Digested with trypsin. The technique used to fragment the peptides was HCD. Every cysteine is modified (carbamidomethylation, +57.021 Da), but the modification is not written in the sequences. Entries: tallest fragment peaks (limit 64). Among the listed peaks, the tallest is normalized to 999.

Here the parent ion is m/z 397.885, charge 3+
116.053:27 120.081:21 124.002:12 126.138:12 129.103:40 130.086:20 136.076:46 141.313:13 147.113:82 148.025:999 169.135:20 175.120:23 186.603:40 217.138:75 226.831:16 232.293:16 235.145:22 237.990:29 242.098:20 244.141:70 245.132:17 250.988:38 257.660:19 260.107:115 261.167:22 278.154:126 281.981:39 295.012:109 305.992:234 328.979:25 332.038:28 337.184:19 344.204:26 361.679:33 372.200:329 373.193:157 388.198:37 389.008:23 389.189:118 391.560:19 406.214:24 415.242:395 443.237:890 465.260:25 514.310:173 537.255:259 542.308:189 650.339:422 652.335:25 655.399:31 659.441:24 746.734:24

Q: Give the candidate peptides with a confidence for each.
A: RSQAVLMQMK, probability 99%

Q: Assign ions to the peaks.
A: 129.103 (y1-H2O), 130.086 (y1-NH3), 147.113 (y1), 186.603 (b3++), 217.138 (internal LM-CO), 244.141 (b2), 245.132 (internal LM), 260.107 (internal MQ), 278.154 (y2), 344.204 (a3), 372.200 (b3), 373.193 (internal LMQ), 389.189 (y3-NH3), 406.214 (y3), 415.242 (a4), 443.237 (b4), 514.310 (a5), 537.255 (y4), 542.308 (b5), 650.339 (y5)

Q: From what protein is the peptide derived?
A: Leucine-rich repeat-containing protein 15 (LRRC15, Q8TF66), residues 567 to 576.

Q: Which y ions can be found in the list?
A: y1, y2, y3, y4 and y5.

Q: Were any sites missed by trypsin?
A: 1 altogether: after R1.

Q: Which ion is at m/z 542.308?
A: m/z: 542.308 | Ion: b5 | Description: the first 5 residues (RSQAV), charge 1+